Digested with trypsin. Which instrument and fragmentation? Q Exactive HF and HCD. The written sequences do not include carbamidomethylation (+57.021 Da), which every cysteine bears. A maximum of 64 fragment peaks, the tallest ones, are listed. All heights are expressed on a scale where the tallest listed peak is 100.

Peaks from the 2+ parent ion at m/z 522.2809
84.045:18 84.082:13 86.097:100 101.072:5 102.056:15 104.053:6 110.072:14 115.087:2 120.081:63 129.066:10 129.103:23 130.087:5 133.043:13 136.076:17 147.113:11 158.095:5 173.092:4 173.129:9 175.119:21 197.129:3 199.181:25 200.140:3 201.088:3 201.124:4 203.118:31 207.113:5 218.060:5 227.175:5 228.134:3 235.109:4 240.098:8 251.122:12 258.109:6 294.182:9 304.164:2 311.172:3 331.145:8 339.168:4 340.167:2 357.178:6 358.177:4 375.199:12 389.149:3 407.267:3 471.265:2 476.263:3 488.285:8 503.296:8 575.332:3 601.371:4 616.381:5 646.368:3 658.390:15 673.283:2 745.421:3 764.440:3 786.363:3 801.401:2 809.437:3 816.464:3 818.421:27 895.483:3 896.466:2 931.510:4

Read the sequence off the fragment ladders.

A precursor at m/z 522.2809 with charge 2+ means a neutral mass of 1042.547 Da.

y-ion series, C-terminus onward, starting at 19.018 (water plus a proton):
y1 175.119: +156.101 = R
y? 476.263: +301.144 = an unresolved gap
y? 575.332: +99.069 = V
y? 646.368: +71.036 = A
y? 809.437: +163.069 = Y
y? 896.466: +87.029 = S
Step from the last y ion to MH+: 147.09 = F

Partial sequence: FSYAV[gap 301.144]R.

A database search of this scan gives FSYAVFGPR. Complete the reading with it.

FGP weighs 301.143, for the gap of 301.144.
The peptide's calculated mass is 1042.524 Da.

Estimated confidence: fairly confident, 90%
Fragment ions:
175.12: y(1) +R
476.26: y(4) +FGP
575.33: y(5) +V
646.37: y(6) +A
809.44: y(7) +Y
896.47: y(8) +S
235.11: b(2) +FS
158.10: y(1)-NH3
207.11: a(2)
120.08: F immonium
136.08: Y immonium